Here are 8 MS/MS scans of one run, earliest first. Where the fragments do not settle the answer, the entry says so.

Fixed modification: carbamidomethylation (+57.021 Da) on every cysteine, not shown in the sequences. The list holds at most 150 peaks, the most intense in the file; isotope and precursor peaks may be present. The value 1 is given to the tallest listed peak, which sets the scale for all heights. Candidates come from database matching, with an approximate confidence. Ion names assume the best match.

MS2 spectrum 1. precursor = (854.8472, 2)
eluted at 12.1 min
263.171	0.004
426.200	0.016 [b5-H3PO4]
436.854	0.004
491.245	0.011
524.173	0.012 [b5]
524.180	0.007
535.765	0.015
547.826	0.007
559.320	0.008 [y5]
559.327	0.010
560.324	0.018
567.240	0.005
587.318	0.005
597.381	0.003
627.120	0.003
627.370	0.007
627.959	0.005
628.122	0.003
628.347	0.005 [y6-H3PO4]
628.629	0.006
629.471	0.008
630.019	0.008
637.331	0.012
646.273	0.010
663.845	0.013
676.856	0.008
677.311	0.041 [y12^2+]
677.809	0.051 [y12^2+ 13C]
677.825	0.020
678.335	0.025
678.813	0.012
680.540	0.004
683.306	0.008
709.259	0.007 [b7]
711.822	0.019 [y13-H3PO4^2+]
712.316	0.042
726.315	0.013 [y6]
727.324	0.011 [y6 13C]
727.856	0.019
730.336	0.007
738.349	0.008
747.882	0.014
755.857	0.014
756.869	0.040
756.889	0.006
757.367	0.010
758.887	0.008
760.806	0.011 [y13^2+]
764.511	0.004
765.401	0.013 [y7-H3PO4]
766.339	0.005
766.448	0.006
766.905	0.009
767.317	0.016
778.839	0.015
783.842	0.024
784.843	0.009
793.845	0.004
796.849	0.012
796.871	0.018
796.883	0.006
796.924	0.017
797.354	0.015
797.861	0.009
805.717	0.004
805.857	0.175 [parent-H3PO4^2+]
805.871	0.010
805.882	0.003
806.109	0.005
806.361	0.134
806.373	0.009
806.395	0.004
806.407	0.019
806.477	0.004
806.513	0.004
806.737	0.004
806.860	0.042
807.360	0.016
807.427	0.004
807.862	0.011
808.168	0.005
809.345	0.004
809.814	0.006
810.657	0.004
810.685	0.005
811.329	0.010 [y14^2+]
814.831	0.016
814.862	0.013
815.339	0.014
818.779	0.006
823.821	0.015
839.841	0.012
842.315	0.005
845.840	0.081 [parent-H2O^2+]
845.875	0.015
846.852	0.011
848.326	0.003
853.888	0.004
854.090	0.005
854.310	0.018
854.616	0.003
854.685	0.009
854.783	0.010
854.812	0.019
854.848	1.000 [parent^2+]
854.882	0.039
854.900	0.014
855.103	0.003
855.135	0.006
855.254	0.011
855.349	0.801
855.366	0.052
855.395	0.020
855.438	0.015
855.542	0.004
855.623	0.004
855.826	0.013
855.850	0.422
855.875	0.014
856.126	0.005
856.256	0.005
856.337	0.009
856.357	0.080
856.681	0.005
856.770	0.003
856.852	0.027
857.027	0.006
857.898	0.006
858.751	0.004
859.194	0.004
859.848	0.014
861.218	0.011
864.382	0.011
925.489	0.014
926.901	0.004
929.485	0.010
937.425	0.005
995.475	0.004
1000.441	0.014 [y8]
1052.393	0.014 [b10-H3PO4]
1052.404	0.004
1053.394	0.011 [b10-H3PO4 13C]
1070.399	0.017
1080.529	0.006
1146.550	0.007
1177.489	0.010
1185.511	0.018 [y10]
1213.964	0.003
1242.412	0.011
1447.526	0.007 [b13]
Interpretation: STS[+79.9663]PAGQHHS[+79.9663]PISSR, probability 95%
Mass error: +1.8 ppm
Explained intensity: 36%

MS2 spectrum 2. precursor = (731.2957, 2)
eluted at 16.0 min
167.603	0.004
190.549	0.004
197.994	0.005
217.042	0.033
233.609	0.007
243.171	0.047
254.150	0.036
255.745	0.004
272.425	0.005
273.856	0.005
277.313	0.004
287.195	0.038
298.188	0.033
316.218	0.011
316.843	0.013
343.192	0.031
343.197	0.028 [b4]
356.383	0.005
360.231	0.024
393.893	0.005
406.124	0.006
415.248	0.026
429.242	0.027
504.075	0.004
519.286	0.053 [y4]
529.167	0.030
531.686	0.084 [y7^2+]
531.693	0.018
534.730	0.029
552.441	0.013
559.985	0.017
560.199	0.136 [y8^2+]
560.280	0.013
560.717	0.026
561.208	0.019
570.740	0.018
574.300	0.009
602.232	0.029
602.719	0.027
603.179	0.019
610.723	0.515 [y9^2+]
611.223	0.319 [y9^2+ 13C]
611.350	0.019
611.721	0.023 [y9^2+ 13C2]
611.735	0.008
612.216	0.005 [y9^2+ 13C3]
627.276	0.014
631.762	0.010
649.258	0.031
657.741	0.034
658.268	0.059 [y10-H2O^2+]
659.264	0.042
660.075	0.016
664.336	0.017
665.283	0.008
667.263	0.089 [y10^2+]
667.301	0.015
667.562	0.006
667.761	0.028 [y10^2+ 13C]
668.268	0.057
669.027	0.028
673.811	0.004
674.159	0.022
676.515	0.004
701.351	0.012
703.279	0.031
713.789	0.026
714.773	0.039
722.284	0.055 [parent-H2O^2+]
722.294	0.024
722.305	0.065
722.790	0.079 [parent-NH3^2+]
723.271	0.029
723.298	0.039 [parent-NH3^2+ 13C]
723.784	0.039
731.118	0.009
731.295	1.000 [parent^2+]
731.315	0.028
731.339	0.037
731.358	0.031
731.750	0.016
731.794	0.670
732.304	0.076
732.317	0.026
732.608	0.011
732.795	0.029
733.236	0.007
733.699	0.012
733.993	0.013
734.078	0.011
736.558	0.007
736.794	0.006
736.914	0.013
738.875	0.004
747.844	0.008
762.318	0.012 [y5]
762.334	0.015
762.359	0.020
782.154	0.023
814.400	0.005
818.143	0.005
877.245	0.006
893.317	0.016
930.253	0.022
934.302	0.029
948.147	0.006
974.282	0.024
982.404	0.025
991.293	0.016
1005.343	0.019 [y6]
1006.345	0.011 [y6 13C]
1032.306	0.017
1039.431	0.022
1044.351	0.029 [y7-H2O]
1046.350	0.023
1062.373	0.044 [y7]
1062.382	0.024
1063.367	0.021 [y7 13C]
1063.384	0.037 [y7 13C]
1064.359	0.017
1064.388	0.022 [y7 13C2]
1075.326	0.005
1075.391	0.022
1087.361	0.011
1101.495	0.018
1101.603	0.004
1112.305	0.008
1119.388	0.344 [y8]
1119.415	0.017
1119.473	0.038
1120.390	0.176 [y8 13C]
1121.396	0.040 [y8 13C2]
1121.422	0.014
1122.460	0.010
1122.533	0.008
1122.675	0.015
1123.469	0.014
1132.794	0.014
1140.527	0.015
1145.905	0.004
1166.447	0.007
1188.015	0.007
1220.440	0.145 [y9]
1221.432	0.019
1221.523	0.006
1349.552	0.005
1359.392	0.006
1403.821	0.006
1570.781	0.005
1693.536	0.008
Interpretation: GALTGGY[+79.9663]Y[+79.9663]DTRK, probability 98%
Mass error: +2.1 ppm
Explained intensity: 54%

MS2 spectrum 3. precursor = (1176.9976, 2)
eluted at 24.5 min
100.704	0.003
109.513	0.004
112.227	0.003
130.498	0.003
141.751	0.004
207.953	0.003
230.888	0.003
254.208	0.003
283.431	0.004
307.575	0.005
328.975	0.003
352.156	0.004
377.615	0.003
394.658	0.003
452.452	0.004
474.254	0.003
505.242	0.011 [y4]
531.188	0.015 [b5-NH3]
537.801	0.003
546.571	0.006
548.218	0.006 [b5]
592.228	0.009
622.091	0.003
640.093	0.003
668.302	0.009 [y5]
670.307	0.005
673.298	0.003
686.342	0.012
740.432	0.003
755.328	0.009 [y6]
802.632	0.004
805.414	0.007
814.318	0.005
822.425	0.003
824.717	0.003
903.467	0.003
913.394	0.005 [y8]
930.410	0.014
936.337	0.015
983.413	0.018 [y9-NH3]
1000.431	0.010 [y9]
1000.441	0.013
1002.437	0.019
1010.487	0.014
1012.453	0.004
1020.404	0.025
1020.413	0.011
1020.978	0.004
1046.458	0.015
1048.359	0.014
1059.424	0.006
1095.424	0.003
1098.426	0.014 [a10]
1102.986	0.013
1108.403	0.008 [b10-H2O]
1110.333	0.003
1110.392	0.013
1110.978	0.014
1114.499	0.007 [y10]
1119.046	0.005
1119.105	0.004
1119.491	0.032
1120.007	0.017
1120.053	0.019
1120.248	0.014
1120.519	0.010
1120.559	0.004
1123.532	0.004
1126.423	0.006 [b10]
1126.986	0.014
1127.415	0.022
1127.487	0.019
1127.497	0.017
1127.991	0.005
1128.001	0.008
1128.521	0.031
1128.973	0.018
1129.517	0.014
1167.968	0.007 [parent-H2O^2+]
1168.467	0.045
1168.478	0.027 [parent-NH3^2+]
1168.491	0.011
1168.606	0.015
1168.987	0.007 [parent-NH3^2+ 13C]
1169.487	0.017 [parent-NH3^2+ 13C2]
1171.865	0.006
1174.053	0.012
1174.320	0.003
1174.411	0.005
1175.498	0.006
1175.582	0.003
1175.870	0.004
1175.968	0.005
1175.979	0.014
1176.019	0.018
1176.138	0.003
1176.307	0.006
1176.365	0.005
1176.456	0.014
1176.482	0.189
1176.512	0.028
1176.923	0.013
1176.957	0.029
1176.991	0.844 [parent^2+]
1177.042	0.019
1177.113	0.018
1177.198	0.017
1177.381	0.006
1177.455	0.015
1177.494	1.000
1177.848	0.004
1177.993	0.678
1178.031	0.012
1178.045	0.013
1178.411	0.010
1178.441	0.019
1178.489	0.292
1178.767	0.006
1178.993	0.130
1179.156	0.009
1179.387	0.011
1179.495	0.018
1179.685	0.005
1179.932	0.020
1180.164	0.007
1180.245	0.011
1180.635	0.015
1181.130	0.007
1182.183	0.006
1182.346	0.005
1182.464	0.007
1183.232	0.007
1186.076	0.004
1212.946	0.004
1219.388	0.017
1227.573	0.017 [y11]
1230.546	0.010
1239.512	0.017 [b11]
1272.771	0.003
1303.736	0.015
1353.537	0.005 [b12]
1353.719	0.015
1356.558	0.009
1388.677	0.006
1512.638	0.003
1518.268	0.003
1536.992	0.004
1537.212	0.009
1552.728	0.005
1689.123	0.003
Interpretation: CGTQTSS[+79.9663]PQVLNSSASYSENR, probability 70%; alternatively CGTQTS[+79.9663]SPQVLNSSASYSENR, probability 15%
Same sequence; the site is what is uncertain.

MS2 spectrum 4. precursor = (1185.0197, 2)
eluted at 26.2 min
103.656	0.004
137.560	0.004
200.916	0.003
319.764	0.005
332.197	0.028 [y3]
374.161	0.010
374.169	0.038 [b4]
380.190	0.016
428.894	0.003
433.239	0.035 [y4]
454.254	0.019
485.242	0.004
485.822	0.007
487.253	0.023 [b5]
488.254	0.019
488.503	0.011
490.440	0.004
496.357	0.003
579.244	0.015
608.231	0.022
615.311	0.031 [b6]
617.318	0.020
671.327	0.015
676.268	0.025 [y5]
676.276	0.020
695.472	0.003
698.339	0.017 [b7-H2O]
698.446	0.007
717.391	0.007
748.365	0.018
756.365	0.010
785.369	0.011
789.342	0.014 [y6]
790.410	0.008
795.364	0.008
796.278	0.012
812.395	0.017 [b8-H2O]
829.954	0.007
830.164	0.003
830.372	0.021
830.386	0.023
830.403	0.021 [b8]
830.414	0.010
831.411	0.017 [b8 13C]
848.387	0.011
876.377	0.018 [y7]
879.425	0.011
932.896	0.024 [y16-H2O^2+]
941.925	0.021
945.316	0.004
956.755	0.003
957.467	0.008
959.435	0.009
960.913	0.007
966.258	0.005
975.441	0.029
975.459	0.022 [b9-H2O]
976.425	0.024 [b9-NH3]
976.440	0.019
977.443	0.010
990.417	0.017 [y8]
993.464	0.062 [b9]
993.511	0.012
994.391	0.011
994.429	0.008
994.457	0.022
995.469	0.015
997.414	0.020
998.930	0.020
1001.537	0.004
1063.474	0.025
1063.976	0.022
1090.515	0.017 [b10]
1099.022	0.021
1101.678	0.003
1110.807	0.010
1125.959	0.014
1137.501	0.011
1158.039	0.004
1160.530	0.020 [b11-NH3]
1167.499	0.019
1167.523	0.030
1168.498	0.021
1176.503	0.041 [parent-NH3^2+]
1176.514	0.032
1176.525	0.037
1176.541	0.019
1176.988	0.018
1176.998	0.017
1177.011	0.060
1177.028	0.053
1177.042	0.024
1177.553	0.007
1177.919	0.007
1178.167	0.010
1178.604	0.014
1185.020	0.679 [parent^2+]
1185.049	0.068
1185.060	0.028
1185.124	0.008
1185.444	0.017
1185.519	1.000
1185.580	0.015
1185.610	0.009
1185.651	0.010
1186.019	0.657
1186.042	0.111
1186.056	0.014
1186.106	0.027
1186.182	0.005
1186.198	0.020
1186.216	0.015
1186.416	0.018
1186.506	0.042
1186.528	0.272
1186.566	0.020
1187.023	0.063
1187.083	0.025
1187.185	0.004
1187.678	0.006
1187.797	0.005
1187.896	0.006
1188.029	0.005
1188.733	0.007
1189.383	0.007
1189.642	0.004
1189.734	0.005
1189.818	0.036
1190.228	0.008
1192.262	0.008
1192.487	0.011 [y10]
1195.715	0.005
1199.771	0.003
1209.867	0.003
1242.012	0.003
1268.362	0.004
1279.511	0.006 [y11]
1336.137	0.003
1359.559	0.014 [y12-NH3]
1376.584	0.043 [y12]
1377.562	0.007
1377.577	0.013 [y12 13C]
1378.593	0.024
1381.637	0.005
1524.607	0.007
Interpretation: SSAQLQTNYPSSDNSLY[+79.9663]TNAK, probability 99%
Mass error: +1.2 ppm
Explained intensity: 26%

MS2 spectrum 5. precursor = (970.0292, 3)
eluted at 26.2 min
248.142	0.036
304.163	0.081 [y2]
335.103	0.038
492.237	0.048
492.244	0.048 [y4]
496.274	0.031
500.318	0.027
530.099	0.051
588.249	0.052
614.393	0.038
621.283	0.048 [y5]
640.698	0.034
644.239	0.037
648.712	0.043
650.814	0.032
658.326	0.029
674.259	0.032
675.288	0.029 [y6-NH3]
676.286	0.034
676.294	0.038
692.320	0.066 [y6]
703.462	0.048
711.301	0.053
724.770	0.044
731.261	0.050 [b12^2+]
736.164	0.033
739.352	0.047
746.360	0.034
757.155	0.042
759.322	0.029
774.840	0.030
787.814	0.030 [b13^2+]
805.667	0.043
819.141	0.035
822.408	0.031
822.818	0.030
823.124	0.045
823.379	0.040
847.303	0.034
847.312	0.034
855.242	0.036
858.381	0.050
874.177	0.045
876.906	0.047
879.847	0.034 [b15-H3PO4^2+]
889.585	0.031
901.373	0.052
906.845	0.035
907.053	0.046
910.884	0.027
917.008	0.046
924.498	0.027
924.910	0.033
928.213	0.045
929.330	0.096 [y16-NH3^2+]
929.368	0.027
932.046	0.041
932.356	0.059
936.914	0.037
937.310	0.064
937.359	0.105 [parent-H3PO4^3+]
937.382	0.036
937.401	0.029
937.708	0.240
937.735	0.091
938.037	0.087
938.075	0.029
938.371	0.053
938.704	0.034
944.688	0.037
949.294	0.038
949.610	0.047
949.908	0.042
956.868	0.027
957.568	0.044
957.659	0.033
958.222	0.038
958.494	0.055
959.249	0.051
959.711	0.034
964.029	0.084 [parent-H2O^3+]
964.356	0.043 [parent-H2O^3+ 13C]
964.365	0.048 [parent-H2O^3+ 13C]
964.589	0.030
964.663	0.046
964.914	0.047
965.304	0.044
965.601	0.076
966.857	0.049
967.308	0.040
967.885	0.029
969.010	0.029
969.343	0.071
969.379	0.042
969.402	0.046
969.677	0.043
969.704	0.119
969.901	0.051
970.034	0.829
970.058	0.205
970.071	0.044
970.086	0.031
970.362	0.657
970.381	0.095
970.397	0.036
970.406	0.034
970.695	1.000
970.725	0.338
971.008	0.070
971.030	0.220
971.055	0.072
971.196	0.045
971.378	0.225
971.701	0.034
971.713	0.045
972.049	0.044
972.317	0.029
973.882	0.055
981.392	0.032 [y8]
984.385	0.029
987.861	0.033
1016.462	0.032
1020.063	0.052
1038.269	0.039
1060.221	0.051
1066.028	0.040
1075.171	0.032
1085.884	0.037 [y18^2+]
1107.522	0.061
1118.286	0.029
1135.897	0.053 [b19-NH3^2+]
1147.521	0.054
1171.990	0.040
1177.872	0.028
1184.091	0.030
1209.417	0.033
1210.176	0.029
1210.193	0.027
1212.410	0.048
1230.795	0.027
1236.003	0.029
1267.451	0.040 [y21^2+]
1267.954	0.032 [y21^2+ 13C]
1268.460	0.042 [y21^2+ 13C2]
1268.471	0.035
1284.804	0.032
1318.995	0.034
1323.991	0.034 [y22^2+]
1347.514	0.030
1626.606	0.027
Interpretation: CTLPEHES[+79.9663]PSQDIS[+79.9663]DACEAESTER, probability 55%; alternatively CT[+79.9663]LPEHES[+79.9663]PSQDISDACEAESTER, probability 15%; alternatively CTLPEHES[+79.9663]PS[+79.9663]QDISDACEAESTER, probability 10%; alternatively CTLPEHESPS[+79.9663]QDIS[+79.9663]DACEAESTER, probability 5%
Same sequence; the site is what is uncertain.

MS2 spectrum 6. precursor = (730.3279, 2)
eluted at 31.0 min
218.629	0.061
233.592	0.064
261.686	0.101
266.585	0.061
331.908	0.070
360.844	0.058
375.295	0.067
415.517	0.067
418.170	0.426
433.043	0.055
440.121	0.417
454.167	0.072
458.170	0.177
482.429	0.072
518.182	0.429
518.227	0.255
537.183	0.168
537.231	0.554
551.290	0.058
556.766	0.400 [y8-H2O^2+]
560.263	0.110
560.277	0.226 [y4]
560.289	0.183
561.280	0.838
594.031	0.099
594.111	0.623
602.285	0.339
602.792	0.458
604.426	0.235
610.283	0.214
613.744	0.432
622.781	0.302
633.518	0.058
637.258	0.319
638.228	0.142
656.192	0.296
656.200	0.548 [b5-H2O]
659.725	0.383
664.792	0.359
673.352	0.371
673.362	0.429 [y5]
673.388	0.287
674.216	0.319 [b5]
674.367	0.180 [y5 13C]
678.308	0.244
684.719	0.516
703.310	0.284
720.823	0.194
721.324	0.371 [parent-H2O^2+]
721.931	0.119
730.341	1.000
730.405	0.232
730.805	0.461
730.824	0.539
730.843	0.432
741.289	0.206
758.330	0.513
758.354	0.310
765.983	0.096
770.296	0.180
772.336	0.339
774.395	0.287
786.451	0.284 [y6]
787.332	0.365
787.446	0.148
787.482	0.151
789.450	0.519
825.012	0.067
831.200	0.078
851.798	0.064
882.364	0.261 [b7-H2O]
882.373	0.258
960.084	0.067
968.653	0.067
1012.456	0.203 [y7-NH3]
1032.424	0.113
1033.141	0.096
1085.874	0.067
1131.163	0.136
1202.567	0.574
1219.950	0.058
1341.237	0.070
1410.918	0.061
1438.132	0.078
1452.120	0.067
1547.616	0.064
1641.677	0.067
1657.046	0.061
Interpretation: EEATY[+79.9663]LLEQQR, probability 85%
Mass error: +1.4 ppm
Explained intensity: 15%

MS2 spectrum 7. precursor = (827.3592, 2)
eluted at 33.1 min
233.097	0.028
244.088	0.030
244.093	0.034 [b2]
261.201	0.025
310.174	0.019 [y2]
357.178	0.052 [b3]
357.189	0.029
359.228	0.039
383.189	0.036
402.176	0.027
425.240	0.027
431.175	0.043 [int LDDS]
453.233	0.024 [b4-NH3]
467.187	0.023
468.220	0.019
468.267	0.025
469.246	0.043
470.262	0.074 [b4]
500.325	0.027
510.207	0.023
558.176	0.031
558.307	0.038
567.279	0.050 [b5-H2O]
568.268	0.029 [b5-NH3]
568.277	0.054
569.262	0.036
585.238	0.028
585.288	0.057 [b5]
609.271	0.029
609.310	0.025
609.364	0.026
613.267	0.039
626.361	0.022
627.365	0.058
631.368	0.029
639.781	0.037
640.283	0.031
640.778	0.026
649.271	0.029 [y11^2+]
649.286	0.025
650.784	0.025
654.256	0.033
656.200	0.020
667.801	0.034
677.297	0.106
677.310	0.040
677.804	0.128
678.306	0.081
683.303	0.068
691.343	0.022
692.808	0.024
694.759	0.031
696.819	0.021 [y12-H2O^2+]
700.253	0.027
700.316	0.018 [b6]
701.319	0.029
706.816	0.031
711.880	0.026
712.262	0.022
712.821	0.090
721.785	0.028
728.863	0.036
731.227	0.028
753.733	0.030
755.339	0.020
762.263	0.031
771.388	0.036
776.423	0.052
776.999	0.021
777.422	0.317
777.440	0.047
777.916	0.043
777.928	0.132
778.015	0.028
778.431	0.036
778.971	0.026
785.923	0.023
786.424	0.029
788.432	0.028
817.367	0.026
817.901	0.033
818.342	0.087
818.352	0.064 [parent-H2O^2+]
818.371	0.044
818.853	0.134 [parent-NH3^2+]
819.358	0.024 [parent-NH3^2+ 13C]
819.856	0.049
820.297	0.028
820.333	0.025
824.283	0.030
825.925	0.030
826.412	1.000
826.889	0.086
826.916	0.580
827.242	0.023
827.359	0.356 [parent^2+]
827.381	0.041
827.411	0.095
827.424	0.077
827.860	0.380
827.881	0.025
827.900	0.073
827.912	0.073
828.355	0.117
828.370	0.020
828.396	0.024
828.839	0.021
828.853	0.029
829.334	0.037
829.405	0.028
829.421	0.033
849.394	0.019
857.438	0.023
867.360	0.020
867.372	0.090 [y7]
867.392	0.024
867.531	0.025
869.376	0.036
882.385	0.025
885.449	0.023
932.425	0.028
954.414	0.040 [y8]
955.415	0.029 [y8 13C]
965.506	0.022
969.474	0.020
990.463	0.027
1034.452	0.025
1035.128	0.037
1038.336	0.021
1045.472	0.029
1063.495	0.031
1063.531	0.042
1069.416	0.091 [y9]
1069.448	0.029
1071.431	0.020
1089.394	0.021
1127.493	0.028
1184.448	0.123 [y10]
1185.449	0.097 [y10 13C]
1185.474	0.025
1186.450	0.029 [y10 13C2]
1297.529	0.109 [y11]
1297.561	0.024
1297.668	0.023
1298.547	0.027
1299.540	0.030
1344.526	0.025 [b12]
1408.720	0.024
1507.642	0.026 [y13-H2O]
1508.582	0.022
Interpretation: QDILDDSGY[+79.9663]VSAYK, probability 65%; alternatively QDILDDSGYVSAY[+79.9663]K, probability 30%
Same sequence; the site is what is uncertain.

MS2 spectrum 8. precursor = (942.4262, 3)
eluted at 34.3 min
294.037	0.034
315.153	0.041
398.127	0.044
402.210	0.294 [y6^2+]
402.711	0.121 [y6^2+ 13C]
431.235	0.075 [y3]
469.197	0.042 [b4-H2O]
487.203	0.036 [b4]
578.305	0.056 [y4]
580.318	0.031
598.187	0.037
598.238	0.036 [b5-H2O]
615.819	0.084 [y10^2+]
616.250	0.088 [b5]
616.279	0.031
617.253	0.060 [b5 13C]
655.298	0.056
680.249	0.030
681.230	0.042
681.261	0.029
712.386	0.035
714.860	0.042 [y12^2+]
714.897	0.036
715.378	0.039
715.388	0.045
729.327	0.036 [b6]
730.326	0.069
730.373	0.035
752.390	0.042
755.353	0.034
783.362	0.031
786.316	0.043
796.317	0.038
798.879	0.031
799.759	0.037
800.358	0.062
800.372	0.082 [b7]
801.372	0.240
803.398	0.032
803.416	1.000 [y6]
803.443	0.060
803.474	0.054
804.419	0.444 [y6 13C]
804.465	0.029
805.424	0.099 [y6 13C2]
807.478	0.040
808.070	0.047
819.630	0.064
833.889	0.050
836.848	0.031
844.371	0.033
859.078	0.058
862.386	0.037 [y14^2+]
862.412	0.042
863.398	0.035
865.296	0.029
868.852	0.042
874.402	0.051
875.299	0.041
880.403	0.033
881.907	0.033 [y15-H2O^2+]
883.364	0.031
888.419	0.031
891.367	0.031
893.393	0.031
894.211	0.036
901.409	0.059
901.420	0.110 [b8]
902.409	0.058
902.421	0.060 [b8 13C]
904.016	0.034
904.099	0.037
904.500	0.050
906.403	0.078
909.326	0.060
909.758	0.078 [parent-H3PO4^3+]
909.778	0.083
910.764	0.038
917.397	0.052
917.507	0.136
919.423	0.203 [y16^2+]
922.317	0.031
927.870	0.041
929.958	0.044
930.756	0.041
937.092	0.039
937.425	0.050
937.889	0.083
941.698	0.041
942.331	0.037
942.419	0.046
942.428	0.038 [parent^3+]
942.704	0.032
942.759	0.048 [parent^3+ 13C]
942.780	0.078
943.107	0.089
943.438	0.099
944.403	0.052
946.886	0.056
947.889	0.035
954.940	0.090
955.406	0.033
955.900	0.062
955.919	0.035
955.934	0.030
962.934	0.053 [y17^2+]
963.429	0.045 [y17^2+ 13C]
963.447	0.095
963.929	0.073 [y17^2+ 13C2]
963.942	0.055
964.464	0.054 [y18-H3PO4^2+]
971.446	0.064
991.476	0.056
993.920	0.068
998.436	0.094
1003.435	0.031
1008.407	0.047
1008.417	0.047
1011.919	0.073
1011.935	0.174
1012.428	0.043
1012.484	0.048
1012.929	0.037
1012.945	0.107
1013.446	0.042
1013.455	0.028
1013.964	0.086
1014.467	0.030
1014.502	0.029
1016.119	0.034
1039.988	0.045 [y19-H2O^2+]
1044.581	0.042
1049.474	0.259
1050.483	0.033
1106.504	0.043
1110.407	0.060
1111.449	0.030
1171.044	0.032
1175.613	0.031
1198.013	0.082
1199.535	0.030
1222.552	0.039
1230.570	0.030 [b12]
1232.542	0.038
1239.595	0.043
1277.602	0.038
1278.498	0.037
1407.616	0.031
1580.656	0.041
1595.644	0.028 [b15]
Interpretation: EVEEELATSGGQS[+79.9663]PTGEQIPQFQQR, probability 95%
Mass error: +0.5 ppm
Explained intensity: 36%

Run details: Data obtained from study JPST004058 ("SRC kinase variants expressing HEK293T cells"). Sample organism: Homo sapiens. The sample: strain: HEK293T; material: cell lysate; extract: TiO2 phosphopeptide enrichment. Protease for the digest: trypsin.